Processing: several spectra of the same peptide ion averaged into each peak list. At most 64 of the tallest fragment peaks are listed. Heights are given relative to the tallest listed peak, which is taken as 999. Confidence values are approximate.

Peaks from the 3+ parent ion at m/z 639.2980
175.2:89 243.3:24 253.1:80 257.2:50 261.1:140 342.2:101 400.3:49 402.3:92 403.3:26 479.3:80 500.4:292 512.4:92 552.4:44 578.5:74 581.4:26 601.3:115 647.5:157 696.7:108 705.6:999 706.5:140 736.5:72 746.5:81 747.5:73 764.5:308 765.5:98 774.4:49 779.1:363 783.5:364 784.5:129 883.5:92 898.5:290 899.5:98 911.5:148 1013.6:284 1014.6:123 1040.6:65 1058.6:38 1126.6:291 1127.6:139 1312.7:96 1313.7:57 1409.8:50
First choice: DPM[Oxidation]FPWLDDHFPVAGR
Estimated confidence: 0.99
Bond coverage: 10 of 15
Peaks accounted for: 175.2 = y1 | 342.2 = b3-H2O | 402.3 = y4 | 403.3 = y4 iso1 | 479.3 = a4 | 601.3 = y15³⁺ | 705.6 = y12²⁺ | 779.1 = y13²⁺ | 783.5 = y7 | 784.5 = y7 iso1 | 898.5 = y8 | 899.5 = y8 iso1 | 1013.6 = y9 | 1014.6 = y9 iso1 | 1126.6 = y10 | 1127.6 = y10 iso1 | 1312.7 = y11 | 1313.7 = y11 iso1 | 1409.8 = y12

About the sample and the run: The sample was sourced from Zea mays. Fragmentation | HCD. The fragment scans are low resolution (about ±0.5 m/z).